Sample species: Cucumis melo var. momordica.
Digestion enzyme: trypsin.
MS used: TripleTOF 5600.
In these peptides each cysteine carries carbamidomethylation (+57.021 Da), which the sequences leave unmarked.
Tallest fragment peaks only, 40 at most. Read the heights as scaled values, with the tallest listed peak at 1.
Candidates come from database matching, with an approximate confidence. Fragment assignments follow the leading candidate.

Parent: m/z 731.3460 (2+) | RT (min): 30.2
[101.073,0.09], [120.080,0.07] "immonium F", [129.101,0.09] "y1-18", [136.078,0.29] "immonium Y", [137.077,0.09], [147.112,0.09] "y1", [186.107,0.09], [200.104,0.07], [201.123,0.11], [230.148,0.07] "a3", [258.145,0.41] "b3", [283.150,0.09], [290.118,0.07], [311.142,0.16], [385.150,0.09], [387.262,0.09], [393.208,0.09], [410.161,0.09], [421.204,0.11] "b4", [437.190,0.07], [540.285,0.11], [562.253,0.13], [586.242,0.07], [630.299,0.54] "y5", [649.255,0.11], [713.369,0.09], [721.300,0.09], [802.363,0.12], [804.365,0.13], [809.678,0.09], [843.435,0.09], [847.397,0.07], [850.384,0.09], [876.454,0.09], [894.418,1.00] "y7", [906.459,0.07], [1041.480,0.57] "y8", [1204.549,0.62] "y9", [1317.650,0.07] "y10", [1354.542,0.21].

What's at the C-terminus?
Lysine, written K.

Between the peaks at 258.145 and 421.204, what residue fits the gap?
Difference 163.059, in line with tyrosine (Y) (residue mass 163.063).

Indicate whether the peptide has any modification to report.
Negative.

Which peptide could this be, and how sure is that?
SGIYFYTPEQEK
How sure: 99%

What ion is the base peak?
The signal at m/z 894.418 is annotated y7: the last 7 residues (YTPEQEK), charge 1+.

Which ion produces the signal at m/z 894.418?
The peak at m/z 894.418 is the ion y7, which here means the last 7 residues (YTPEQEK), charge 1+.